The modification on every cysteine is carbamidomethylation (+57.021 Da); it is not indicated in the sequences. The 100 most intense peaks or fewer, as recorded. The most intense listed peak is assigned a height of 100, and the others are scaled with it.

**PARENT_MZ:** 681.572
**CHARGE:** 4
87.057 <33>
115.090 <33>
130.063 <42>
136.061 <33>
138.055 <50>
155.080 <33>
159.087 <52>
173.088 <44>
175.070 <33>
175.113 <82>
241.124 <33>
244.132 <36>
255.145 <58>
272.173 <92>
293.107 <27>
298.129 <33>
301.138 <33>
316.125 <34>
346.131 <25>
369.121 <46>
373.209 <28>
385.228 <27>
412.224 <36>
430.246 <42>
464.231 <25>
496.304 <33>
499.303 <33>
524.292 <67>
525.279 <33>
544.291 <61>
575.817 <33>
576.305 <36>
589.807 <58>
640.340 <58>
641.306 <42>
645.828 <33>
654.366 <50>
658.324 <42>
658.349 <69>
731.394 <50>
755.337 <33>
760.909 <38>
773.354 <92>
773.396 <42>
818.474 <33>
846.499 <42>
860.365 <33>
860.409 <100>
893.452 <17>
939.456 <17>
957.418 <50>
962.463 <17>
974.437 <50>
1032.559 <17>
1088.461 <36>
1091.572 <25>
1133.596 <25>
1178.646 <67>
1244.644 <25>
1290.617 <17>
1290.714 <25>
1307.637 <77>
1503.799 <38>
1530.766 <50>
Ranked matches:
* REVRPPAGWEEPGSSNNSDNNGTPR - probable, 90%
PTMs: none
Chemical formula: C111H171N39O42
Calculated monoisotopic mass: 2722.2444 Da
Explained intensity: 36%
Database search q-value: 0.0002
Peaks accounted for: 255.15 y2-NH3, 272.17 y2, 316.13 int. SNN, 412.22 y4-H2O, 430.25 y4, 524.29 b4-NH3, 525.28 b9++, 544.29 y5, 589.81 b10++, 641.31 y6-NH3, 658.32 y6, 755.34 y7-H2O, 773.35 y7, 957.42 y9-NH3, 974.44 y9, 1088.46 y10, 1290.62 b11-NH3, 1307.64 b11, 1530.77 b14-H2O

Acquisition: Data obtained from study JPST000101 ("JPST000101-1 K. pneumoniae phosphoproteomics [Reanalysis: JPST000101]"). Taxonomy: Klebsiella pneumoniae. Phosphoproteomics of bacteria using a phosphopeptide enrichment protocol designed to identify over 1000 phosphopeptides from a single bacterial sample, used to define serine/threonine phosphorylation motifs. The sample: extract: phosphopeptide enrichment. Proteins were cut into peptides with trypsin. Acquired on TripleTOF 5600.